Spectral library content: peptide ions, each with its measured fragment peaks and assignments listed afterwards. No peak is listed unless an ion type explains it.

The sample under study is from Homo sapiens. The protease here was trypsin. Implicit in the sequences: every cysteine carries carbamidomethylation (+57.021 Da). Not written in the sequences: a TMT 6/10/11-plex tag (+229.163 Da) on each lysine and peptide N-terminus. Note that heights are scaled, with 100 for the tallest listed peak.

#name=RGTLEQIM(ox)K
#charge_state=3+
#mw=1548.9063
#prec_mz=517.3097
> 101.071 : 13 = Q immonium
> 102.055 : 14 = E immonium
> 230.171 : 38 = whole tag
> 376.276 : 40 = y1
> 457.766 : 34 = b6^2
> 459.313 : 100 = y2-CH4SO
> 495.977 : 21 = parent-CH4SO^3
> 523.312 : 12 = y2
> 527.314 : 21 = b3-NH3
> 572.397 : 29 = y3-CH4SO
> 629.428 : 6 = a4
> 640.397 : 22 = b4-NH3
> 657.419 : 7 = b4
> 700.453 : 11 = y4-CH4SO
> 758.477 : 9 = a5
> 769.439 : 21 = b5-NH3
> 786.467 : 59 = b5
> 886.534 : 8 = a6
> 897.500 : 8 = b6-NH3
> 914.527 : 22 = b6
Estimated probability: 99%

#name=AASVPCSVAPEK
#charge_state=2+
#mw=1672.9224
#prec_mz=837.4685
> 230.171 : 80 = whole tag
> 301.206 : 28 = b1
> 372.241 : 28 = b2
> 376.278 : 40 = y1
> 459.277 : 98 = b3
> 530.352 : 15 = a4
> 540.334 : 17 = b4-H2O
> 558.345 : 63 = b4
> 602.371 : 100 = y3
> 673.414 : 43 = y4
> 1019.549 : 12 = y7
> 1116.593 : 44 = y8
Estimated probability: 99%